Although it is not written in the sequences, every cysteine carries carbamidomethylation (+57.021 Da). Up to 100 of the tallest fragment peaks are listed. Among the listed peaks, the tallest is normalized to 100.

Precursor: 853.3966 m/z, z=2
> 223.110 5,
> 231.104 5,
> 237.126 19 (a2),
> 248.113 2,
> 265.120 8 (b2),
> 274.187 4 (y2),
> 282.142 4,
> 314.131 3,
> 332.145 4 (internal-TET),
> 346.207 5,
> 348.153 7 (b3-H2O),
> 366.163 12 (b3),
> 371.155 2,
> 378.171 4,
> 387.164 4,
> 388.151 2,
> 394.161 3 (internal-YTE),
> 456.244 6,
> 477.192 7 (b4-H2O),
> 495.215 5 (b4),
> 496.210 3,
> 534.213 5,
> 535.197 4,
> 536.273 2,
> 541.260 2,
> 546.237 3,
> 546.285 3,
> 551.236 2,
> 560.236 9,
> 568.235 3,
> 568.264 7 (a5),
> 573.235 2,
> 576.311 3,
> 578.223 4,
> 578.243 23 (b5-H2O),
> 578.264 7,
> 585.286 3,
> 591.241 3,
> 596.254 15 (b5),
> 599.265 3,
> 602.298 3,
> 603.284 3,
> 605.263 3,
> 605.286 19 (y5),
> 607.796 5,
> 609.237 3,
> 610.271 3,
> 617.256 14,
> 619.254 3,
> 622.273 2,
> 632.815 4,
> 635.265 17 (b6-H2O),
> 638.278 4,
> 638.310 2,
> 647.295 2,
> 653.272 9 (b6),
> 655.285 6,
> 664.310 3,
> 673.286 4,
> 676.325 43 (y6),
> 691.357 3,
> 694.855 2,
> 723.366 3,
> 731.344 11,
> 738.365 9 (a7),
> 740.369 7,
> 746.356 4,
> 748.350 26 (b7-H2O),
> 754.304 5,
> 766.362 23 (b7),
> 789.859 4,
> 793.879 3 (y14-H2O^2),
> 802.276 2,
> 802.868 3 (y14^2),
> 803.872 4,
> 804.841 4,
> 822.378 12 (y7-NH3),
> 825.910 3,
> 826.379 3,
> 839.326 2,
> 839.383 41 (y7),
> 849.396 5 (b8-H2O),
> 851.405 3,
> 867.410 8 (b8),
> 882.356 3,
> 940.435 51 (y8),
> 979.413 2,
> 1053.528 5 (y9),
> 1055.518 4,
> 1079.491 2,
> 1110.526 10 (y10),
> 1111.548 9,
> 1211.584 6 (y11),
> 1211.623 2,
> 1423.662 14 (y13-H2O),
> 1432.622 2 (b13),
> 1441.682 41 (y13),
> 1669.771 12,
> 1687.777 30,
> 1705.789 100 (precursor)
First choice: TYTETGITYADTDVR
Confidence: 99%
Other candidates: -
Modifications: none
Chemical formula: C73H112N18O29
Mass error: -3.3 ppm
Cleavages seen: 11 of 14
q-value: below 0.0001
Protein: YD repeat protein (Amuc_0036, B2UL94)
Position in protein: 1133-1147
Precursor neutral mass: 1704.779 Da

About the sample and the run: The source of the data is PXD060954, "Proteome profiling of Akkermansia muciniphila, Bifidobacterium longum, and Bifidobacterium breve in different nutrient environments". Material from Akkermansia muciniphila ATCC BAA-835 was analysed. Digestion protease: trypsin. Instrument: timsTOF Pro.